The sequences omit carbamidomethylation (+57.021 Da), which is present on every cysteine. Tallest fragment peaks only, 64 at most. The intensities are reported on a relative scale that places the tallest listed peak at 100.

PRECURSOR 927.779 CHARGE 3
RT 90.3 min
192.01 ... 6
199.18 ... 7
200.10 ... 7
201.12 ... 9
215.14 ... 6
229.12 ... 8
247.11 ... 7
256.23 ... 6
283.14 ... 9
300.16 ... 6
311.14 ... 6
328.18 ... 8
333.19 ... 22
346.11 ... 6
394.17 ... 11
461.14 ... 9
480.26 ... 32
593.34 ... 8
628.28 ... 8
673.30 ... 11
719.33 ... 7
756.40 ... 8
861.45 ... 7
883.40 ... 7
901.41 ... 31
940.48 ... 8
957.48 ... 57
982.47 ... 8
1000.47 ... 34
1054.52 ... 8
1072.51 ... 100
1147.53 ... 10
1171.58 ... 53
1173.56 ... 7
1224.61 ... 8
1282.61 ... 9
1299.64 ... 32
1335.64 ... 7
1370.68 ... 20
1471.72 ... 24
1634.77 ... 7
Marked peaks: [(333.19, "y3"), (480.26, "y4"), (593.34, "y5"), (756.40, "y6"), (957.48, "y8"), (1072.51, "y9"), (1171.58, "y10"), (1299.64, "y11"), (1370.68, "y12"), (1471.72, "y13"), (1634.77, "y14"), (346.11, "b3"), (461.14, "b4"), (673.30, "b6"), (901.41, "b8"), (1000.47, "b9"), (1147.53, "b10"), (1282.61, "y11-NH3"), (883.40, "b8-H2O"), (982.47, "b9-H2O"), (200.10, "int. AQ"), (201.12, "int. DL-CO"), (229.12, "int. DL"), (328.18, "int. DLV")]
Suggested sequence: CGQDLVLDVFYTAQVDSNYIFSAR
Conf.: very strong, 99%
Alternative assignments: -
PTMs: only the fixed ones
Calculated monoisotopic mass: 2780.3116 Da
Share of listed intensity explained: 81%
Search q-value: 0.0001
Observed mass: 2780.315 Da

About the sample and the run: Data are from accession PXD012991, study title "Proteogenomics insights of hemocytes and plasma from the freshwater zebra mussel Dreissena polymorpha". Sample: Dreissena polymorpha. Enzymatic digestion was performed using trypsin. Acquired on Q Exactive.